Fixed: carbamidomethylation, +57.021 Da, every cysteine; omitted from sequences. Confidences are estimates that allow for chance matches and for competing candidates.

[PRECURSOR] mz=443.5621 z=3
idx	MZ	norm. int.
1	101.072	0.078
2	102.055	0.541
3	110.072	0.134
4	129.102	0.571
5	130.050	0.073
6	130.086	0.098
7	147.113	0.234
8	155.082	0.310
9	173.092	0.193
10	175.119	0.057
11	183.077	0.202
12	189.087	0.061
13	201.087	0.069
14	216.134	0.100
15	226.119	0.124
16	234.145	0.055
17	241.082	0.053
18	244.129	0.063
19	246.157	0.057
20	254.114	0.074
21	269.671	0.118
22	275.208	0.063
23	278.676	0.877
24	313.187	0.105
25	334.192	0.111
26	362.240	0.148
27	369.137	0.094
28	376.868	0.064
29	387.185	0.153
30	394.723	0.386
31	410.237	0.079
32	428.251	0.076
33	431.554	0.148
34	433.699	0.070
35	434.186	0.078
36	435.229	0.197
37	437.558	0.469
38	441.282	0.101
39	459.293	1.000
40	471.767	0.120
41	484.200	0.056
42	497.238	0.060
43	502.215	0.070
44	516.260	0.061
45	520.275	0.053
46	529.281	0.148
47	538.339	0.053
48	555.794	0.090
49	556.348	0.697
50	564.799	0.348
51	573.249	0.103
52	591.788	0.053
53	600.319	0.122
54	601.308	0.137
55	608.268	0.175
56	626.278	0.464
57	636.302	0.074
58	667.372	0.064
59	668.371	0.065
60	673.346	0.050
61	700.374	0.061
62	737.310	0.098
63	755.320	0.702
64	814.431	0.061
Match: EAADKEEPPSKK
Probability correct: 99%
Modified residues: none | Error: +1.9 ppm | Explained intensity: 75% | Cleavages seen: 10 of 11 | Organism: Homo sapiens | Precursor neutral mass: 1327.664 Da | Residues the ladder does not order: none
What each peak is: 102.06: a1, 129.10: y1-H2O, 130.09: y1-NH3, 147.11: y1, 173.09: a2, 183.08: b2-H2O, 201.09: b2, 216.13: SK internal, 244.13: a3, 254.11: b3-H2O, 269.67: y5-H2O++, 275.21: y2, 278.68: y5++, 313.19: PSK internal, 334.19: y6-H2O++, 362.24: y3, 369.14: b4-H2O, 376.87: y10+++, 387.19: KEE internal, 410.24: PPSK internal, 437.56: parent-H2O+++, 441.28: y4-H2O, 459.29: y4, 471.77: y8++, 497.24: b5-H2O, 502.22: DKEE internal, 520.28: y9-H2O++, 529.28: y9++, 538.34: y5-H2O, 555.79: y10-H2O++, 556.35: y5, 564.80: y10++, 591.79: b11++, 600.32: y11++, 626.28: b6-H2O, 667.37: y6-H2O, 755.32: b7-H2O, 814.43: y7

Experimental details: The sample under study is from Homo sapiens. The sample: material: glioblastoma cell line cells. Fragmented by HCD.